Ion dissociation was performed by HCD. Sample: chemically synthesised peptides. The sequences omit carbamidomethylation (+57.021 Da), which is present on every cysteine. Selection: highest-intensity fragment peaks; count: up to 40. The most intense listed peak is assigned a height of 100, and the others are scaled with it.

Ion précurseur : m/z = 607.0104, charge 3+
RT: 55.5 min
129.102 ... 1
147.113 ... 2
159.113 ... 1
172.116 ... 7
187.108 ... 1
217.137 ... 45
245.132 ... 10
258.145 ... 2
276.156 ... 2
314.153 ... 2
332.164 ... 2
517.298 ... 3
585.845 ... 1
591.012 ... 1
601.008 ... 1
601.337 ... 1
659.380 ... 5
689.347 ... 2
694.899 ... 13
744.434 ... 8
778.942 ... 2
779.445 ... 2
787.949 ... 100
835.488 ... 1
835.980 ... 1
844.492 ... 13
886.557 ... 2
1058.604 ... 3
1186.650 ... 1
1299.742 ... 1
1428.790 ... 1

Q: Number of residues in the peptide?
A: Peptide length = 16 residues.

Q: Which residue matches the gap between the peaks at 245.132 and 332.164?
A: gap=87.032; residue=serine (S); residue mass=87.032

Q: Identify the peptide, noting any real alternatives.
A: MISVAFLRVIGDQLEK
Est. probability: 99%
Close rivals: none close

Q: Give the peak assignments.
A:
m/z 129.102: y1-H2O
m/z 147.113: y1
m/z 159.113: internal SV-CO
m/z 187.108: internal SV
m/z 217.137: a2
m/z 245.132: b2
m/z 258.145: y2-H2O
m/z 276.156: y2
m/z 314.153: b3-H2O
m/z 332.164: b3
m/z 517.298: y4
m/z 585.845: y10++
m/z 601.008: parent-H2O+++
m/z 601.337: parent-NH3+++
m/z 659.380: y11++
m/z 689.347: y6
m/z 694.899: y12++
m/z 744.434: y13++
m/z 778.942: y14-H2O++
m/z 779.445: y14-H2O++ iso1
m/z 787.949: y14++
m/z 835.488: y15-H2O++
m/z 835.980: y15-NH3++
m/z 844.492: y15++
m/z 1299.742: y11-H2O

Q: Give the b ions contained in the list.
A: b2 and b3.

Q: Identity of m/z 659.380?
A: It is y11++ at m/z 659.380: the last 11 residues (FLRVIGDQLEK), charge 2+.